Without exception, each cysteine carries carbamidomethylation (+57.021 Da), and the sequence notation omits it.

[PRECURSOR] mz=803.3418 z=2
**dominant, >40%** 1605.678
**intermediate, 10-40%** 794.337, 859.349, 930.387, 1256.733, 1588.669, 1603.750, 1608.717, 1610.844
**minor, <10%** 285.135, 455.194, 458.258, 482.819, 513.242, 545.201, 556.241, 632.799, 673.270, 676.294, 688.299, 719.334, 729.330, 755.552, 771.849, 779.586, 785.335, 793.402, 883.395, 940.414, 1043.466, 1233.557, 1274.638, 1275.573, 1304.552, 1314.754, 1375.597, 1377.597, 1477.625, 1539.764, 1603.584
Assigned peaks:
513.242	y(4)+
673.270	y(5)+
859.349	y(6)+
930.387	y(7)+
1043.466	y(8)+
1304.552	y(10)+
1375.597	y(11)+
688.299	y(11)++
676.294	b(6)+
545.201	b(5)-H2O+
729.330	b(7)-H2O+
794.337	prec-H2O++
1605.678	prec+
Proposed peptide: ETATCLAWCHDNK
Match confidence: 0.99
PTMs: only the fixed ones
Calculated monoisotopic mass: 1604.6712 Da
Precursor mass error: -1.3 ppm
Bonds covered: 7 of 12
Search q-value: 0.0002
From protein: E3 ubiquitin-protein transferase MAEA (Maea, Q4VC33)
Position in protein: 174-186
Protein's organism: Mus musculus
Precursor neutral mass: 1604.669 Da
Order not shown by the fragments: E1-T2, T4-C5, H10-K13

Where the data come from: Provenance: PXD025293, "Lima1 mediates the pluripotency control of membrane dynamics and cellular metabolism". Taxonomy: Mus musculus. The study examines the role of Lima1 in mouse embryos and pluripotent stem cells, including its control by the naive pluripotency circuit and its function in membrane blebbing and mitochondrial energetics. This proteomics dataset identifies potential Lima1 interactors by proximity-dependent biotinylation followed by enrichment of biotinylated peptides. The protease here was trypsin. Instrument of acquisition: timsTOF Pro. The software merged each recognised isotope cluster into one peak at charge 1.